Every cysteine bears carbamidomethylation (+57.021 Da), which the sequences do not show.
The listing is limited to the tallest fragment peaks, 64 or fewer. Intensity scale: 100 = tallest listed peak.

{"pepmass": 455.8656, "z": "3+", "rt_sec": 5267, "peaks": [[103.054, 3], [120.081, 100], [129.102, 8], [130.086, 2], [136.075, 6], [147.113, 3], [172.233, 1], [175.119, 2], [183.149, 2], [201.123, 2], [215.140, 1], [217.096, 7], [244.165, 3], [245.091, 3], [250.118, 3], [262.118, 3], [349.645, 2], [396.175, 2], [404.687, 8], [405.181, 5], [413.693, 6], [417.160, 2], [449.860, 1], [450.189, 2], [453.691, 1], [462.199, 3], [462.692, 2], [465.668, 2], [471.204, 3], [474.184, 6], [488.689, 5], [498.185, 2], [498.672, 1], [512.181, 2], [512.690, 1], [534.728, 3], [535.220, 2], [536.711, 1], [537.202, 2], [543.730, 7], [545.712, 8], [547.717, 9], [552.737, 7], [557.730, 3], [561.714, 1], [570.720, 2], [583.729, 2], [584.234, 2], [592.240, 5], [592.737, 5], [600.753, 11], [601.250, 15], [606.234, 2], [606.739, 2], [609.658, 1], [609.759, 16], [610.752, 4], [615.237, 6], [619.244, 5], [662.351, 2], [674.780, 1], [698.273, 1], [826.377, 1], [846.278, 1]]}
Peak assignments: no assignments
Potential peptides: no confident match
Observed mass: 1364.575 Da

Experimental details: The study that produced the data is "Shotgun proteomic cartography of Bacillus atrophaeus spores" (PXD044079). The specimen is from Bacillus atrophaeus ATCC 9372. Sample details: strain: ATCC 9372; material: spores; extract: SDS-PAGE single band, trypsin digest. The peptides result from digestion with trypsin. The peptides were measured on Q Exactive HF.